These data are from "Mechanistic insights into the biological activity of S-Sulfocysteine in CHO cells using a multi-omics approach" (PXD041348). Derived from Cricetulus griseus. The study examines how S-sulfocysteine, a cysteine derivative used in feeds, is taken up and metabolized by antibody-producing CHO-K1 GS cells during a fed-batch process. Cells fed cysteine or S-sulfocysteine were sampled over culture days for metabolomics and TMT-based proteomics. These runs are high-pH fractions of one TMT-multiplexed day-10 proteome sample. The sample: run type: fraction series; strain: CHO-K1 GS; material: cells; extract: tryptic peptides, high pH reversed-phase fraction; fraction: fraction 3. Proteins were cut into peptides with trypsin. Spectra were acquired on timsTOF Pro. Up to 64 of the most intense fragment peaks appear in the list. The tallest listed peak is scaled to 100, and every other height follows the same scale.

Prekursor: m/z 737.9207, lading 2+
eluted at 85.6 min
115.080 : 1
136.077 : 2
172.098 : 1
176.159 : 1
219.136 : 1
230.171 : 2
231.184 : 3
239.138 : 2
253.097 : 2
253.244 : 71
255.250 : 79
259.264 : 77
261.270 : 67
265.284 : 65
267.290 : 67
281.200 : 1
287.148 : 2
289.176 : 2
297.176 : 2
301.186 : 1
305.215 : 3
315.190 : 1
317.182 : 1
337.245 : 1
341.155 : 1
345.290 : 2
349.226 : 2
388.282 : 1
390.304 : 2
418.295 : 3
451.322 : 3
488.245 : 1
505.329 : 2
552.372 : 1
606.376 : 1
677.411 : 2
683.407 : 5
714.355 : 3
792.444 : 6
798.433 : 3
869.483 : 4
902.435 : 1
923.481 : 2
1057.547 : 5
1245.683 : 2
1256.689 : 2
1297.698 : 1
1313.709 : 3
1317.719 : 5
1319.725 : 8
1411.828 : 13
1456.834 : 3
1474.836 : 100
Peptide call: [TMTpro]-LSTADMTK[TMTpro] [90%]
Calculated monoisotopic mass: 1473.8358 Da; Intensity explained: 22%; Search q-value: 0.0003; Measured neutral mass: 1473.827 Da; Specificity: one end was not made by the enzyme; Residues the ladder does not order: none
Matched peaks:
305.215	whole tag
390.304	a1
418.295	b1
451.322	y1
505.329	b2
552.372	y2
606.376	b3
677.411	b4
683.407	y3
792.444	b5
798.433	y4
869.483	y5
923.481	b6
1057.547	y7
1474.836	p